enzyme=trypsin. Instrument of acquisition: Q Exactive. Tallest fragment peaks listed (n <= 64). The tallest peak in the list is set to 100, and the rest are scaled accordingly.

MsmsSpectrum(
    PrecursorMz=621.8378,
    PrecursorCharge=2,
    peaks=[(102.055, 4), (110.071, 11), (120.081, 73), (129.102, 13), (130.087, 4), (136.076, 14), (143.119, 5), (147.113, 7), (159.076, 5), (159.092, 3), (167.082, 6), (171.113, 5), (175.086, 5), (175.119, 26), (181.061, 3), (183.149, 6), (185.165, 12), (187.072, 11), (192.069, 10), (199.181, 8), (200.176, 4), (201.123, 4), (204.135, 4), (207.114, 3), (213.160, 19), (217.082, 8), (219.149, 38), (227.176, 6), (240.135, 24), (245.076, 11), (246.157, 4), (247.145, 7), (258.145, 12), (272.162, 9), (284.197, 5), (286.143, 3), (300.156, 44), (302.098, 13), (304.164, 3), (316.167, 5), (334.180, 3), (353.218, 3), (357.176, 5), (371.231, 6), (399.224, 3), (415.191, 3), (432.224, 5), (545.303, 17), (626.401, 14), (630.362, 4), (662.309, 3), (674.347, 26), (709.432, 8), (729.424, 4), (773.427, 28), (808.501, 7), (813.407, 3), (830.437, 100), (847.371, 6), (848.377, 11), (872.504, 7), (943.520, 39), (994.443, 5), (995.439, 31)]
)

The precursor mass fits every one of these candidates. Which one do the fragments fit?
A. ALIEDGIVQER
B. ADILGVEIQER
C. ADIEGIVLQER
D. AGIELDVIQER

Candidate B. b and y ions matched in the spectrum: 3 for A, 9 for B, 7 for C and 4 for D.

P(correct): 99%
Interpreted peaks: 830.437: y7+, 300.156: b3+, 943.520: y8+, 175.119: y1+, 674.347: y5+, 545.303: y4+, 187.072: b2+, 272.162: a3+, 199.181: IL-CO internal, 227.176: IL internal, 159.076: a2+, 143.119: LG-CO internal, 284.197: ILG internal, 171.113: LG internal, 432.224: y3+, 102.055: imm(E), 813.407: y7-NH3+, 304.164: y2+, 399.224: DILG internal, 415.191: y3-NH3+